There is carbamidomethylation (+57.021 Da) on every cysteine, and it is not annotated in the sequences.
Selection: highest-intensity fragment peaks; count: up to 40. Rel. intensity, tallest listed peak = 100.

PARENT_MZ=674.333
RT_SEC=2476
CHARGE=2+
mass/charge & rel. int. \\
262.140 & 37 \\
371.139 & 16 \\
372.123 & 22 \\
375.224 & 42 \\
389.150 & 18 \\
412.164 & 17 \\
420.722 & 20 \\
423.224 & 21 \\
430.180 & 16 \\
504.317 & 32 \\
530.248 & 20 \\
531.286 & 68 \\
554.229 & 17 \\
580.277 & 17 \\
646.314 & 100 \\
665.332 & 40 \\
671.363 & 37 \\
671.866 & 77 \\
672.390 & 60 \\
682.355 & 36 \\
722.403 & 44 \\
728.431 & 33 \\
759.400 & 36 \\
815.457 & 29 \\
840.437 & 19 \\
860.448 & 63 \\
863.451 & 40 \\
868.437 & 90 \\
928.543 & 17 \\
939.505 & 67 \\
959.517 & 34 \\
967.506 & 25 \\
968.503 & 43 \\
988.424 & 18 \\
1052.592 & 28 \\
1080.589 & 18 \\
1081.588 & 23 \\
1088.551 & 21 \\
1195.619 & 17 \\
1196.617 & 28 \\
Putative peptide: QMEVTIN(deam)GIGER
Confidence in the match: very strong
Modified residues: deamidation on N7 | Formula: C55H94N16O21S | Matched intensity: 30%
Ion assignments: 371.139 = b3-H2O, 372.123 = b3-NH3, 389.150 = b3, 531.286 = y5, 646.314 = y6, 665.332 = p-H2O^2, 759.400 = y7, 860.448 = y8, 959.517 = y9, 1088.551 = y10

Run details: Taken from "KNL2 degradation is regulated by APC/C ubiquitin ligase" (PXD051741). The sample analysed here came from Arabidopsis thaliana. Sample details: extract: IgG bead affinity purification, in-gel tryptic digest. The proteins had been digested by trypsin. The data come from maXis.